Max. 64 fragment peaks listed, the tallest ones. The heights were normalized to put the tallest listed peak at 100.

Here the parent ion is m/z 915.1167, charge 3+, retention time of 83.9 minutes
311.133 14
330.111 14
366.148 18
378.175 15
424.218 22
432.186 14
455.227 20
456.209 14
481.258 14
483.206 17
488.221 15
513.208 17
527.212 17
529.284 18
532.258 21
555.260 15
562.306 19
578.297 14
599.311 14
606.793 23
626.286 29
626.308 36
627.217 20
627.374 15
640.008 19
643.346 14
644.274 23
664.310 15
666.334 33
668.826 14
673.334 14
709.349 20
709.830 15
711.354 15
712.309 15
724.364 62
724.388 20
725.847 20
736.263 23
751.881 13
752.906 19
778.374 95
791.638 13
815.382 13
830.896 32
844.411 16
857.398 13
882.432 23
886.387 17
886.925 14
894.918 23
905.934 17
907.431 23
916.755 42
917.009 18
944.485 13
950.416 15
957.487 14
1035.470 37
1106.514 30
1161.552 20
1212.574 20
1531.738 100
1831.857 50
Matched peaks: 578.297 = y5; 778.374 = y7; 907.431 = y8; 1035.470 = y9; 1106.514 = y10; 1531.738 = y15; 830.896 = y16++; 894.918 = y17++; 424.218 = b3; 555.260 = b4; 626.308 = b5; 1212.574 = b10; 366.148 = int YMA; 456.209 = int QEPT
Sequence: FLYMAVMVQEPTGGIAQEAEM(ox)ANVK
Match confidence: fairly confident
Other contenders: none found
Modified residues: oxidation on M21
Formula: C120H191N29O38S3
Precursor error: +7.9 ppm
Explained intensity: 33%
Precursor neutral mass: 2742.328 Da
Residues the ladder does not order: F1-Y3, V6-V8, P11-I15, A19-E20, M21-K25

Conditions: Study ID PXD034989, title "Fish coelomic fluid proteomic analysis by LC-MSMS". Proteolysis was carried out with trypsin. Data were collected on timsTOF Pro.